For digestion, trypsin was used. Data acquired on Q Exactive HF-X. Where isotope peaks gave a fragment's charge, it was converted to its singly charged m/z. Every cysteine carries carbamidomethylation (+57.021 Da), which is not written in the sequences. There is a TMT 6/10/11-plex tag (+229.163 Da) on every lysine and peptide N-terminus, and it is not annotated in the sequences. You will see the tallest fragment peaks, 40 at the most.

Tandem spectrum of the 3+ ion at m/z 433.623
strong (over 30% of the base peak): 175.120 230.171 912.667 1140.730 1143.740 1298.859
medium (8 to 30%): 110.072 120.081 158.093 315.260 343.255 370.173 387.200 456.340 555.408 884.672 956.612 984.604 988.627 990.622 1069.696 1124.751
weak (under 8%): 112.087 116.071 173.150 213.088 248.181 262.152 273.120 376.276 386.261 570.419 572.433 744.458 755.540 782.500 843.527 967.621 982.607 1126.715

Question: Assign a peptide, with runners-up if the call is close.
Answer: ILVKPDR (prob. 99%)

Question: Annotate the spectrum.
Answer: 175.120 y1 | 387.200 y3 | 744.458 y4 | 843.527 y5 | 956.612 y6 | 343.255 b1 | 456.340 b2 | 555.408 b3 | 912.667 b4 | 1124.751 b6 | 158.093 y1-NH3 | 273.120 y2-NH3 | 370.173 y3-NH3 | 315.260 a1 | 884.672 a4 | 1298.859 prec | 570.419 int LVK | 112.087 immonium R-NH3 | 230.171 intact tag

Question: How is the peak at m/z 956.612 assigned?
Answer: m/z 956.612 is assigned as y6, that is, the last 6 residues (LVKPDR), charge 1+.